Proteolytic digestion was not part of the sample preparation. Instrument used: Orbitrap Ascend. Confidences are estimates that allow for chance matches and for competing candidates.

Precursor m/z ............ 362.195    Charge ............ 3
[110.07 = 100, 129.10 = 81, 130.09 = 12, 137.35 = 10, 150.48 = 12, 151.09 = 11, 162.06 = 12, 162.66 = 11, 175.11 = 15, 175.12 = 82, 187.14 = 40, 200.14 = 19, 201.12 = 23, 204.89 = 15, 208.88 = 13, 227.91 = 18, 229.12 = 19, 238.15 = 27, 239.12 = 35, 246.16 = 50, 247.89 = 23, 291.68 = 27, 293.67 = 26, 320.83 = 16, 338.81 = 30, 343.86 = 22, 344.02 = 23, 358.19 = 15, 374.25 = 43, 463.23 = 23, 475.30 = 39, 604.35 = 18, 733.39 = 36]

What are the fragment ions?
Imm-H 110.07
y1 175.12
int(KA) 200.14
y4²⁺ 238.15
b2 239.12
y2 246.16
y5-H2O²⁺ 293.67
y6-H2O²⁺ 358.19
y3 374.25
b4-H2O 463.23
y4 475.30
y5 604.35
y6 733.39

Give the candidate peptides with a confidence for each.
* HTLEETKAR, high

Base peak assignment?
What appears at m/z 110.07 is Imm-H, namely the immonium ion of histidine.

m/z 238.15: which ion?
m/z 238.15 is assigned as y4²⁺, that is, the last 4 residues (TKAR), charge 2+.